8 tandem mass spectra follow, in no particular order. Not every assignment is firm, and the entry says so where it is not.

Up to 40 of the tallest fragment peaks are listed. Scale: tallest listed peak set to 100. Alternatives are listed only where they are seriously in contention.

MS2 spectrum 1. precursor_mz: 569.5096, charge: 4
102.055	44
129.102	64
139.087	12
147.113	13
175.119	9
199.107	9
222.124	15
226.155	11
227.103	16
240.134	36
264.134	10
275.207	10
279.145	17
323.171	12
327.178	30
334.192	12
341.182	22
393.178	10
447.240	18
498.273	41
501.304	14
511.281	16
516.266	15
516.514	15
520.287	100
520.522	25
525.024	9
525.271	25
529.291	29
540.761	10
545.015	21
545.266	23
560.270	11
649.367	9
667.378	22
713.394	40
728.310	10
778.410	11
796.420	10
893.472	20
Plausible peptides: unidentified
Neutral mass: 2274.009 Da

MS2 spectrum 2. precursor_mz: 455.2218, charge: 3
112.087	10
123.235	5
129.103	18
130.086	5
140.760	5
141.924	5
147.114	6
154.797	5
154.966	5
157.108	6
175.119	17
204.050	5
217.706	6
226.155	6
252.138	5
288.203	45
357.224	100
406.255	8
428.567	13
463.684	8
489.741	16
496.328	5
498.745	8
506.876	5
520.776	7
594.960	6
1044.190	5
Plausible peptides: not identified
Neutral mass: 1362.644 Da

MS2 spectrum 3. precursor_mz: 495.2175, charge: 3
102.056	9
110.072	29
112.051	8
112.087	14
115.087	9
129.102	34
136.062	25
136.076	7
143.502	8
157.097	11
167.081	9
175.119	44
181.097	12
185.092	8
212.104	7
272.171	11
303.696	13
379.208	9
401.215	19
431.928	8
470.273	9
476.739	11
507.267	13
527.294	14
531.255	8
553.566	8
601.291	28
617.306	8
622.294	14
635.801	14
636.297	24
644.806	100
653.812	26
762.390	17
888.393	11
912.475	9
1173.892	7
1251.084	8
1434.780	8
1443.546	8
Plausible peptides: no peptide assigned
Neutral mass: 1482.631 Da

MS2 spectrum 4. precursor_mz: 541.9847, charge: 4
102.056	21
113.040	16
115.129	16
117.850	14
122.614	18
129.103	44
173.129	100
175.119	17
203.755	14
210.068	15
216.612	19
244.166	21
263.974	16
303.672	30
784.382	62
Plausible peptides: unassigned
Neutral mass: 2163.910 Da

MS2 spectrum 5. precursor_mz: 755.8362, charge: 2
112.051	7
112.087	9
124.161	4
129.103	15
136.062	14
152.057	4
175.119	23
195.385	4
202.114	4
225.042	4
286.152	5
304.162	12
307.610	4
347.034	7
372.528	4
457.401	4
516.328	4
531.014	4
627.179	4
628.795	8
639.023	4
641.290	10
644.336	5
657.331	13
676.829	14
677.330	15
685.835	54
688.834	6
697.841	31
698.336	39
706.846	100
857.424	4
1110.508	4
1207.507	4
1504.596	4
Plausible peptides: no peptide assigned
Neutral mass: 1509.658 Da

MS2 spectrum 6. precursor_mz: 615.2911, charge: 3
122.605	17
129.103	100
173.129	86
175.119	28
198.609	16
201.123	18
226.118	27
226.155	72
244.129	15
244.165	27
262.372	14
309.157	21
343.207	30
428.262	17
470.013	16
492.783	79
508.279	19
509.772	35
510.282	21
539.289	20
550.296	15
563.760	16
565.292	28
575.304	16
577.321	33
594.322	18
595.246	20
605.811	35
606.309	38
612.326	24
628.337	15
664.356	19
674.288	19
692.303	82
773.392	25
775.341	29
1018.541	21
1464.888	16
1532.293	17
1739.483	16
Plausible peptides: none found
Neutral mass: 1842.851 Da

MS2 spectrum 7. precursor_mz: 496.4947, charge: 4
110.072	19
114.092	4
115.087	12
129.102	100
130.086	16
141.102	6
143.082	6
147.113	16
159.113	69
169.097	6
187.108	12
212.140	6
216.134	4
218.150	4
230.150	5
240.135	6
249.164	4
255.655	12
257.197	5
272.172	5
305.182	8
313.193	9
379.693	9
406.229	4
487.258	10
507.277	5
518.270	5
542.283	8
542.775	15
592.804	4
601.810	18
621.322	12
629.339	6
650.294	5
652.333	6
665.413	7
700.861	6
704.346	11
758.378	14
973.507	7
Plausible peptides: {"SVKTS[Phospho]PTTQSKHNTTSAK": "75%", "SVKT[Phospho]SPTTQSKHNTTSAK": "10%", "S[Phospho]VKTSPTTQSKHNTTSAK": "10%"}
Same sequence; the site is what is uncertain.
Neutral mass: 1981.950 Da
Annotation (top candidate):
ion	m/z
imm. H	110.072
y1-H2O	129.102
y1-NH3	130.086
y1	147.113
a2	159.113
b2-H2O	169.097
b2	187.108
int. KT-H2O	212.140
int. SK	216.134
y2	218.150
int. KT	230.150
y3	305.182
y7^2	379.693
y4	406.229
y9^2	487.258
y5	507.277
y10-H2O^2	542.283
y10-NH3^2	542.775
y11-H2O^2	592.804
y11^2	601.810
y6	621.322
y12^2	652.333
y13^2	700.861
y7	758.378
y9	973.507

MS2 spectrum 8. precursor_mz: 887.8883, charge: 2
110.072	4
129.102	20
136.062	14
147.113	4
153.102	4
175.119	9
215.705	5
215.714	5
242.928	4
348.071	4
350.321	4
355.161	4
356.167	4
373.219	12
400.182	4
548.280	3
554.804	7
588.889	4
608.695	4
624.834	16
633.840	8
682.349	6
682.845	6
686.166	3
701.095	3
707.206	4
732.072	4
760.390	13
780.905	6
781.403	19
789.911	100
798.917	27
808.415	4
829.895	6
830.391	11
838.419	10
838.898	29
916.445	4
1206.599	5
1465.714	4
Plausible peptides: no peptide assigned
Neutral mass: 1773.762 Da

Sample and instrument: The specimen is from Homo sapiens. Spectra from Q Exactive HF.